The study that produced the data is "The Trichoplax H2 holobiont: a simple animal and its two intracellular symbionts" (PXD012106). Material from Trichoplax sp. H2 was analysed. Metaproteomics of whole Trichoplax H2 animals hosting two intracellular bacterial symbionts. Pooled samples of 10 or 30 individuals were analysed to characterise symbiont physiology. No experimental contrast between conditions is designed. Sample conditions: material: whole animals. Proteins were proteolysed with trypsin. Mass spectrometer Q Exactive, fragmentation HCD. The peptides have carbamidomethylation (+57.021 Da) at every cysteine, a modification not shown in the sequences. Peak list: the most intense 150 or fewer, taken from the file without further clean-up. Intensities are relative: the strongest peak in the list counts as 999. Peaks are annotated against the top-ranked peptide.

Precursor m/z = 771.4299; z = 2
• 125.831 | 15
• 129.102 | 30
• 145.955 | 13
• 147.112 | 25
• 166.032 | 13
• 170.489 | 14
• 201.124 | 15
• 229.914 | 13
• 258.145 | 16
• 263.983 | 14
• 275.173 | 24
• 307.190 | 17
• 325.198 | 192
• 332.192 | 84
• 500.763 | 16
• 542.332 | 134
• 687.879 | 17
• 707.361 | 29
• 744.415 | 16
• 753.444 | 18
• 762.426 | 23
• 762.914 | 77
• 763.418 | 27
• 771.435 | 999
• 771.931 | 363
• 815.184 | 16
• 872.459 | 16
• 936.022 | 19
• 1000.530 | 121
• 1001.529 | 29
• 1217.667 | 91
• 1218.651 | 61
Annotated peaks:
325.198 → b3+
542.332 → y5+
1000.530 → b9+
1217.667 → y11+
332.192 → y3+
762.914 → precursor-NH3++
129.102 → y1-H2O+
1001.529 → b9+ 13C
763.418 → precursor-NH3++ 13C
147.112 → y1+
275.173 → y2+
762.426 → precursor-H2O++
307.190 → b3-H2O+
258.145 → y2-NH3+
500.763 → b9++
744.415 → b7+
872.459 → b8+
Proposed peptide: APRPPPQQQPLGQK
ID confidence: 99%
Not ruled out: none
Mods: none | Formula: C68H112N22O19 | Theoretical neutral mass: 1540.8474 Da | Precursor error: -1.4 ppm | Matched intensity: 37% | From protein: Uncharacterized protein (TRIADDRAFT_56157, B3RXC1) | Location: 660-673 | Order not fixed by the main ion series: A1-R3, P4-Q7, P10-L11